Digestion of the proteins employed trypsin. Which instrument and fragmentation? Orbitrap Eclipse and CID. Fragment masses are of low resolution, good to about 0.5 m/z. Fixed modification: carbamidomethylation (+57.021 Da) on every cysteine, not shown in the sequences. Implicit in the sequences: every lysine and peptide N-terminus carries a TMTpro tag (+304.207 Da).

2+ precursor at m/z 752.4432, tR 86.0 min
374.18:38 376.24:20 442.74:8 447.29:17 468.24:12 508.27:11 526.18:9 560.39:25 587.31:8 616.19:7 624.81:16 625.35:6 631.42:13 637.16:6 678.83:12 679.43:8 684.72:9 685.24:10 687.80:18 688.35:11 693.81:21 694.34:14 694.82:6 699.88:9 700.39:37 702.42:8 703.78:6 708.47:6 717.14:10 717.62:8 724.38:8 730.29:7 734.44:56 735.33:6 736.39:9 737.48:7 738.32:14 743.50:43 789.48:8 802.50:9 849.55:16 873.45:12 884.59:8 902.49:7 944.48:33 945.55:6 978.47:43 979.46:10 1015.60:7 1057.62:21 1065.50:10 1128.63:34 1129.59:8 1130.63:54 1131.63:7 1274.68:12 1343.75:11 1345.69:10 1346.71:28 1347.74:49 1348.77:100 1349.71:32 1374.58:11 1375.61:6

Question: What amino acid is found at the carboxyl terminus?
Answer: R, arginine.

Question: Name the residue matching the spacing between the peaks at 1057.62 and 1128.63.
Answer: The difference is 71.01, which corresponds to alanine (A), residue mass 71.04.

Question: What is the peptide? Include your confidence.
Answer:
- AAIAASLLDAAGR (99%)

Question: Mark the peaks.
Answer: y4 = 374.18; b1 = 376.24; b2 = 447.29; b3 = 560.39; b4 = 631.42; b5 = 702.42; precursor-H2O^2+ = 743.50; b6 = 789.48; y8 = 802.50; y9 = 873.45; b7-H2O = 884.59; b7 = 902.49; y10 = 944.48; y10 iso1 = 945.55; b8 = 1015.60; y11 = 1057.62; y12 = 1128.63; y12 iso1 = 1129.59; b9 = 1130.63; b9 iso1 = 1131.63

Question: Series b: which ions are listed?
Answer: b1, b2, b3, b4, b5, b6, b7, b8 and b9.

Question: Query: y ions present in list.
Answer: y4, y8, y9, y10, y11 and y12.

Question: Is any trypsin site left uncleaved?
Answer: None were missed.

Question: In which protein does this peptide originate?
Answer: Metallo-beta-lactamase family protein (KY5_8079, A0A291QNF4), residues 420 to 432.